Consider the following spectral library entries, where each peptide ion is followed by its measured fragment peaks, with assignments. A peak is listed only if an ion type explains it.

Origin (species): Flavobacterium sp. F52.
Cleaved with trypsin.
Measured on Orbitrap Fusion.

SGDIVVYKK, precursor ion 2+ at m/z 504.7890
mz:260.089 | h:30 | assignment:b3+
mz:275.208 | h:11 | assignment:y2+
mz:292.165 | h:8 | assignment:int. YK
mz:328.185 | h:5 | assignment:int. DIV
mz:345.178 | h:20 | assignment:a4+
mz:373.172 | h:19 | assignment:b4+
mz:432.761 | h:6 | assignment:y7++
mz:438.269 | h:26 | assignment:y3+
mz:444.241 | h:4 | assignment:a5+
mz:454.221 | h:4 | assignment:b5-H2O+
mz:461.273 | h:14 | assignment:y8++
mz:472.238 | h:14 | assignment:b5+
mz:537.338 | h:50 | assignment:y4+
mz:636.406 | h:100 | assignment:y5+
mz:734.374 | h:8 | assignment:b7+
mz:749.490 | h:35 | assignment:y6+
mz:864.516 | h:17 | assignment:y7+
mz:921.537 | h:16 | assignment:y8+
How sure: high, 99%

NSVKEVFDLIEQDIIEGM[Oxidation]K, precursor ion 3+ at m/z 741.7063
mz:351.170 | h:18 | assignment:y3+
mz:371.195 | h:9 | assignment:int. IEQ
mz:373.135 | h:9 | assignment:int. EQD
mz:451.718 | h:8 | assignment:b8-NH3++
mz:460.230 | h:27 | assignment:b8++
mz:475.244 | h:12 | assignment:y8++
mz:480.209 | h:57 | assignment:y4+
mz:516.770 | h:53 | assignment:b9++
mz:517.269 | h:57 | assignment:b9++ 13C
mz:531.249 | h:10 | assignment:y9-NH3++
mz:539.758 | h:40 | assignment:y9++
mz:573.310 | h:58 | assignment:b10++
mz:593.295 | h:71 | assignment:y5+
mz:596.298 | h:20 | assignment:y10++
mz:637.837 | h:42 | assignment:b11++
mz:657.358 | h:17 | assignment:b6+
mz:706.382 | h:33 | assignment:y6+
mz:759.376 | h:30 | assignment:b13++
mz:821.402 | h:97 | assignment:y7+
mz:919.451 | h:100 | assignment:b8+
mz:928.467 | h:8 | assignment:b16-NH3++
mz:932.446 | h:14 | assignment:y8-NH3+
mz:936.971 | h:8 | assignment:b16++
mz:949.463 | h:60 | assignment:y8+
mz:1014.519 | h:8 | assignment:b9-H2O+
mz:1032.535 | h:67 | assignment:b9+
mz:1078.506 | h:62 | assignment:y9+
mz:1145.615 | h:11 | assignment:b10+
How sure: high, 99%

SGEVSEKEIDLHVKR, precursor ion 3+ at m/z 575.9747
mz:246.111 | h:3 | assignment:a3+
mz:270.175 | h:10 | assignment:y4++
mz:274.104 | h:31 | assignment:b3+
mz:303.216 | h:3 | assignment:y2+
mz:326.715 | h:21 | assignment:y5++
mz:373.171 | h:7 | assignment:b4+
mz:384.226 | h:4 | assignment:y6++
mz:402.280 | h:22 | assignment:y3+
mz:440.770 | h:8 | assignment:y7++
mz:484.942 | h:15 | assignment:y12+++
mz:486.253 | h:3 | assignment:int. KEID
mz:505.289 | h:4 | assignment:y8++
mz:527.954 | h:15 | assignment:y13+++
mz:528.288 | h:16 | assignment:y13+++ 13C
mz:537.749 | h:4 | assignment:b10++
mz:539.338 | h:23 | assignment:y4+
mz:546.962 | h:19 | assignment:y14+++
mz:569.339 | h:18 | assignment:y9++
mz:569.970 | h:34 | assignment:parent-H2O+++
mz:589.247 | h:5 | assignment:b6+
mz:633.859 | h:19 | assignment:y10++
mz:652.421 | h:12 | assignment:y5+
mz:662.817 | h:4 | assignment:b12++
mz:668.379 | h:4 | assignment:y11-H2O++
mz:668.864 | h:5 | assignment:y11-NH3++
mz:677.375 | h:100 | assignment:y11++
mz:712.357 | h:4 | assignment:b13++
mz:717.345 | h:3 | assignment:b7+
mz:717.895 | h:4 | assignment:y12-H2O++
mz:726.911 | h:44 | assignment:y12++
mz:767.449 | h:17 | assignment:y6+
mz:782.926 | h:7 | assignment:y13-NH3++
mz:791.429 | h:20 | assignment:y13++
mz:819.940 | h:10 | assignment:y14++
mz:820.440 | h:17 | assignment:y14++ 13C
mz:846.379 | h:4 | assignment:b8+
mz:863.511 | h:3 | assignment:y7-NH3+
mz:880.533 | h:8 | assignment:y7+
mz:1009.577 | h:6 | assignment:y8+
mz:1074.502 | h:10 | assignment:b10+
mz:1137.675 | h:4 | assignment:y9+
How sure: high, 99%

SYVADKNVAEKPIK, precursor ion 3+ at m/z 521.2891
mz:223.109 | h:40 | assignment:a2+
mz:244.130 | h:5 | assignment:int. DK
mz:251.104 | h:17 | assignment:b2+
mz:339.236 | h:4 | assignment:y3-H2O+
mz:350.173 | h:3 | assignment:b3+
mz:357.248 | h:15 | assignment:y3+
mz:414.234 | h:5 | assignment:int. VADK
mz:429.208 | h:8 | assignment:int. ADKN
mz:437.923 | h:8 | assignment:y12+++
mz:438.259 | h:9 | assignment:y12+++ 13C
mz:485.347 | h:9 | assignment:y4+
mz:492.277 | h:6 | assignment:y13+++
mz:492.616 | h:6 | assignment:y13+++ 13C
mz:513.818 | h:10 | assignment:y9++
mz:514.320 | h:12 | assignment:y9++ 13C
mz:571.330 | h:21 | assignment:y10++
mz:596.375 | h:5 | assignment:y5-H2O+
mz:598.336 | h:18 | assignment:y11-NH3++
mz:606.849 | h:75 | assignment:y11++
mz:614.382 | h:18 | assignment:y5+
mz:647.381 | h:8 | assignment:y12-H2O++
mz:647.868 | h:13 | assignment:y12-NH3++
mz:656.381 | h:100 | assignment:y12++
mz:667.415 | h:2 | assignment:y6-H2O+
mz:685.421 | h:48 | assignment:y6+
mz:737.919 | h:10 | assignment:y13++
mz:778.370 | h:18 | assignment:b7+
mz:784.489 | h:17 | assignment:y7+
mz:877.437 | h:4 | assignment:b8+
mz:880.520 | h:2 | assignment:y8-H2O+
mz:898.532 | h:23 | assignment:y8+
mz:1026.634 | h:3 | assignment:y9+
How sure: high, 99%

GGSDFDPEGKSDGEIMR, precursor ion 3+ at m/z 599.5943
mz:299.100 | h:7 | assignment:b4-H2O+
mz:419.249 | h:8 | assignment:y3+
mz:496.748 | h:7 | assignment:y9++
mz:552.258 | h:3 | assignment:y10-H2O++
mz:561.195 | h:5 | assignment:b6-H2O+
mz:561.261 | h:4 | assignment:y10++
mz:579.199 | h:9 | assignment:b6+
mz:593.590 | h:35 | assignment:parent-H2O+++
mz:593.927 | h:46 | assignment:parent-NH3+++
mz:605.309 | h:10 | assignment:y5+
mz:609.791 | h:100 | assignment:y11++
mz:658.302 | h:7 | assignment:y12-H2O++
mz:667.301 | h:49 | assignment:y12++
mz:720.334 | h:4 | assignment:y6+
mz:740.838 | h:29 | assignment:y13++
mz:741.340 | h:32 | assignment:y13++ 13C
mz:798.356 | h:30 | assignment:y14++
mz:807.363 | h:14 | assignment:y7+
mz:832.868 | h:3 | assignment:y15-H2O++
mz:841.861 | h:15 | assignment:y15++
How sure: high, 99%